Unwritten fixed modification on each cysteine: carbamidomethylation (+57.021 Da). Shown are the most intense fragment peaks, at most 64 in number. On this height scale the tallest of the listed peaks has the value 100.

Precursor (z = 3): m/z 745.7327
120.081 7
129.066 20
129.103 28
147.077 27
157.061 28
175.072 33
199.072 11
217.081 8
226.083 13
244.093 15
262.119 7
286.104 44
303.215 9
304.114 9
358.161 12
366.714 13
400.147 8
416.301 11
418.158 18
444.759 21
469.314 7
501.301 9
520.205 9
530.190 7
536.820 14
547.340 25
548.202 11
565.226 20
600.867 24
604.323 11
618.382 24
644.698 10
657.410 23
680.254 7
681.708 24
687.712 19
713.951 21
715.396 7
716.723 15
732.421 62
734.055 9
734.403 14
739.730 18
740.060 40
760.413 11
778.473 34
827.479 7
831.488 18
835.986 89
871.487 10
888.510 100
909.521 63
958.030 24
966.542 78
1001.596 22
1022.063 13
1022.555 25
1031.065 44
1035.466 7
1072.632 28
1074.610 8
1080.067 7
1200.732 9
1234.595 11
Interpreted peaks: y2 (303.215), y3 (416.301), y4 (547.340), y5 (618.382), y6 (732.421), y6^2 (366.714), y7 (831.488), y8 (888.510), y8^2 (444.759), y9 (1001.596), y9^2 (501.301), y10 (1072.632), y10^2 (536.820), y11 (1200.732), y11^2 (600.867), y12^2 (657.410), y13^2 (713.951), y14^2 (778.473), y15^2 (835.986), y16^2 (909.521), y17^2 (966.542), y17^3 (644.698), y18^2 (1031.065), y18^3 (687.712), y19^3 (716.723), b2 (175.072), b3 (304.114), b4 (418.158), b5 (565.226), b6 (680.254), b9 (1035.466), b11 (1234.595), y1-H2O (129.103), y6-NH3 (715.396), y8-NH3 (871.487), y15-NH3^2 (827.479), y17-NH3^2 (958.030), y18-H2O^2 (1022.063), y18-NH3^2 (1022.555), b2-H2O (157.061), b3-H2O (286.104), b4-H2O (400.147), b5-NH3 (548.202), a2 (147.077), parent-H2O^3 (739.730), parent-NH3^3 (740.060), int SE-H2O (199.072), int SE (217.081), int EN-H2O (226.083), int EN (244.093), int NF (262.119), int DEL (358.161), F immonium (120.081)
Plausible peptides:
- SSENFDELLKALGVNAMLRK, 0.99
Molecular formula: C97H163N27O31S
Calculated monoisotopic mass: 2234.1729 Da
Mass error: +1.5 ppm
Cleavages seen: 18 of 19
Protein match: Cellular retinoic acid-binding protein 1 (CRABP1, P29762)
Location: 12-31
Protein's organism: Homo sapiens
Precursor neutral mass: 2234.176 Da
Order taken from the database: R19-K20

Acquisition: The sample was prepared from Homo sapiens. Peptides were generated by digestion with trypsin. MS/MS fragmentation: HCD.